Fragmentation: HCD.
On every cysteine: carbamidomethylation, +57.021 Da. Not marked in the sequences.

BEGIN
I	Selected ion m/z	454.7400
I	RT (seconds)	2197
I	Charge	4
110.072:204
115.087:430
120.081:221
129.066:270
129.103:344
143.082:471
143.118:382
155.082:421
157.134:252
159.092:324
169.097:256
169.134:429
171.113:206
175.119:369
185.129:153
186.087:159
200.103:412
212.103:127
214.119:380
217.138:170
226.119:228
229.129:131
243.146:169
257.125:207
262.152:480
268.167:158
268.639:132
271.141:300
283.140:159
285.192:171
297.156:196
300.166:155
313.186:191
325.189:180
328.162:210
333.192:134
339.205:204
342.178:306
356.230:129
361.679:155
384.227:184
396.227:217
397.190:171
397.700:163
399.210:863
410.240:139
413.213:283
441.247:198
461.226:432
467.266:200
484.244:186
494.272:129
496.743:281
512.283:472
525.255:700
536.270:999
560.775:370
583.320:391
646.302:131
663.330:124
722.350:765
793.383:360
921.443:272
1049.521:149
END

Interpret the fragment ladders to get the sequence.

The precursor ion at m/z 454.7400 carries charge 4+, so its neutral mass is 1814.931 Da.

The y series is read from the C-terminus and starts from water plus a proton (19.018):
y1 175.119: +156.101 = R
y2 262.152: +87.033 = S
y3 399.210: +137.058 = H
y4 536.270: +137.060 = H
y5 722.350: +186.080 = W
y6 793.383: +71.033 = A
y 921.443: +128.060 = a gap, perhaps Q, or A + G
Taking the last y ion from MH+ leaves 894.50 = a stretch that the mass alone does not identify

b-ion ladder, read starting at the N-terminus, from a single proton (1.007):
b2 143.082: +142.075 = possibly A + A
b3 214.119: +71.037 = A
b4 313.186: +99.067 = V
b5 384.227: +71.041 = A
b6 441.247: +57.020 = G
b7 512.283: +71.036 = A
b8 583.320: +71.037 = A

From b 583.320, y 921.443 and the neutral mass: 312.18 = possibly R + R

Result: <gap 142.075>AVAGAA<gap 312.18><gap 128.060>AWHHSR, incomplete where a mass is shown.

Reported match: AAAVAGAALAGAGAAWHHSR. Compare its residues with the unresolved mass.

AA accounts for the 142.075 gap (calc. 142.074).
LAGA accounts for the 312.18 gap (calc. 312.180).
GA accounts for the 128.060 gap (calc. 128.059).
Total: 1814.929 Da calculated, 1814.931 Da from the precursor.

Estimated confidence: 0.99
What each peak is: 175.12 (y1); 262.15 (y2); 399.21 (y3); 536.27 (y4); 268.64 (y4^2); 722.35 (y5); 361.68 (y5^2); 793.38 (y6); 921.44 (y8); 461.23 (y8^2); 496.74 (y9^2); 525.26 (y10^2); 560.78 (y11^2); 143.08 (b2); 214.12 (b3); 313.19 (b4); 384.23 (b5); 441.25 (b6); 512.28 (b7); 583.32 (b8); 494.27 (b7-H2O); 115.09 (a2); 285.19 (a4); 356.23 (a5); 129.07 (int. AG); 143.12 (int. AV-CO); 157.13 (int. AL-CO); 171.11 (int. AV); 185.13 (int. AL); 186.09 (int. GAG); 200.10 (int. AGA); 257.13 (int. AGAG); 271.14 (int. AGAA); 110.07 (imm H); 159.09 (imm W)